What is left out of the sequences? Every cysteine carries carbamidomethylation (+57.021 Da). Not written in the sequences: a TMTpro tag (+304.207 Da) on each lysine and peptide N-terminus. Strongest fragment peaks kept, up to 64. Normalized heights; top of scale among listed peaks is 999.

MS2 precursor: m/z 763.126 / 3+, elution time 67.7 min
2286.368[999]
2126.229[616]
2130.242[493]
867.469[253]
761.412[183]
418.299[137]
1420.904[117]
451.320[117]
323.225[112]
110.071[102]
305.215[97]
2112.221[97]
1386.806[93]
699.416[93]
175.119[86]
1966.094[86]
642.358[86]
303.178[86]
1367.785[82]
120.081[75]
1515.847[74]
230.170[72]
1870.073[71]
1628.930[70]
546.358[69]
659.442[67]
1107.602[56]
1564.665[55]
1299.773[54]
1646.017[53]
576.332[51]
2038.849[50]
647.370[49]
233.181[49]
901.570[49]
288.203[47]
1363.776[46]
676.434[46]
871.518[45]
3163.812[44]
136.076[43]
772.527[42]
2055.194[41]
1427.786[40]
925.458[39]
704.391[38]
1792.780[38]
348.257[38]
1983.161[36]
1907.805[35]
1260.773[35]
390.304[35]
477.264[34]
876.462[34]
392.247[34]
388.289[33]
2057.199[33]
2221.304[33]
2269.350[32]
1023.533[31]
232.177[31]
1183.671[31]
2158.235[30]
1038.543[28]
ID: LQILESKPQPLEQR
Posterior probability: 0.99
Modified residues: only the fixed ones
Monoisotopic mass: 2286.3557 Da
Protein match: RCG33875, isoform CRA_b (Acbd4, A6HJP7)
Organism: Rattus norvegicus
Observed mass: 2286.356 Da
Order not shown by the fragments: P8-Q9, P10-E12
Annotation: 175.119 is y1+; 303.178 is y2+; 305.215 is cleaved tag; 390.304 is a1+; 418.299 is b1+; 546.358 is b2+; 642.358 is y5+; 659.442 is b3+; 772.527 is b4+; 867.469 is y7+; 871.518 is y12++; 901.570 is b5+; 1299.773 is y8+; 1386.806 is y9+; 1420.904 is b7+; 1515.847 is y10+; 1628.930 is y11+; 1646.017 is b9+; 1870.073 is y13+

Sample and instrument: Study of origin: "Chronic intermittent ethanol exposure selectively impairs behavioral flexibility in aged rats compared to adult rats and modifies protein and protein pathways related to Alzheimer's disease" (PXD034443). This one is from Rattus norvegicus. Recorded for this sample: material: hippocampus; time: aged (70 weeks old at start); tmt mix: ethanol gavage and water gavage rats; fraction: 13. Enzyme used for proteolysis: trypsin. For these measurements the instrument was Q Exactive HF.